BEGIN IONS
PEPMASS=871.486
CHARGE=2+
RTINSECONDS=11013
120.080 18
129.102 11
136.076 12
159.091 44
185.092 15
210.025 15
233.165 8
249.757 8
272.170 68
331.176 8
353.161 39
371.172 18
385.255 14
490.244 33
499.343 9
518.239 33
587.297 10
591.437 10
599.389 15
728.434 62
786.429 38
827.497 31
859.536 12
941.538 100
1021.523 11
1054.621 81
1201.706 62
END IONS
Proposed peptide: AVPSWFINVETLIPR - very high, 99%
Elemental formula: C83H128N20O21; Monoisotopic mass: 1740.9563 Da; Intensity explained: 81%; Cleavages seen: 9 of 14; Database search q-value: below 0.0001; Neutral mass: 1740.957 Da
Identified fragments:
941.538: y8
1054.621: y9
272.170: y2
728.434: y6
1201.706: y10
159.091: imm(W)
353.161: int(PSW-H2O)
786.429: y13++
518.239: int(PSWF)
827.497: y7
120.080: imm(F)
371.172: int(PSW)
185.092: int(PS)
599.389: y5
385.255: y3

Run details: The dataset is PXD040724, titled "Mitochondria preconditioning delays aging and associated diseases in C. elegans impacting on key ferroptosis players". The origin of the sample is Caenorhabditis elegans. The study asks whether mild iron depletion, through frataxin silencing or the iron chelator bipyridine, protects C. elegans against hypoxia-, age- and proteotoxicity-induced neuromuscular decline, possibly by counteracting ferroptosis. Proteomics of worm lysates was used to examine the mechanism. Conditions of this sample: material: whole worms; extract: tryptic digest of worm lysate. Protein cleavage by trypsin. Measured on Q Exactive.